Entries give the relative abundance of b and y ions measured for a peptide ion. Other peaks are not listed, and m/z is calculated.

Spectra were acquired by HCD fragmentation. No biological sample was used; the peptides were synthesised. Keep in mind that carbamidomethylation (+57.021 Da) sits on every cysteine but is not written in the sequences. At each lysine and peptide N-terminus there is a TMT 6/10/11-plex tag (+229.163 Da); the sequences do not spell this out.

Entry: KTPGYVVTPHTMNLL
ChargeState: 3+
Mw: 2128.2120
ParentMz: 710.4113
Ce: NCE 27
#|质荷比|相对强度|归属
1|245.186|77|y2
2|294.218|77|b1^2
3|344.742|154|b2^2
4|359.229|38|y3
5|421.779|38|b4^2
6|490.269|77|y4
7|503.310|77|b5^2
8|552.845|269|b6^2
9|602.379|384|b7^2
10|652.903|999|b8^2
11|701.429|154|b9^2
12|769.958|423|b10^2
13|820.482|154|b11^2
14|825.429|115|y7
15|886.003|38|b12^2
16|943.024|38|b13^2
17|1304.798|77|b8

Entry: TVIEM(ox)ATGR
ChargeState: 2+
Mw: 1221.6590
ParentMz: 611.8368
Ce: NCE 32
#|质荷比|相对强度|归属
1|175.119|529|y1
2|232.140|140|y2
3|331.218|470|b1
4|333.188|90|y3
5|404.225|160|y4
6|430.286|579|b2
7|543.370|549|b3
8|551.261|110|y5
9|672.413|999|b4
10|793.387|140|y7
11|819.448|220|b5
12|890.485|160|b6
13|892.456|240|y8
14|991.533|80|b7

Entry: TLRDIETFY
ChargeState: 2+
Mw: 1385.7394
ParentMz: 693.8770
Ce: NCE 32
#|质荷比|相对强度|归属
1|182.081|250|y1
2|329.150|350|y2
3|331.218|80|b1
4|358.219|809|b4^2
5|414.761|80|b5^2
6|430.197|20|y3
7|444.302|50|b2
8|479.282|759|b6^2
9|529.806|749|b7^2
10|600.403|30|b3
11|603.340|999|b8^2
12|715.430|160|b4
13|828.514|40|b5
14|943.452|30|y7
15|957.557|260|b6
16|1056.536|100|y8
17|1058.604|220|b7
18|1205.673|110|b8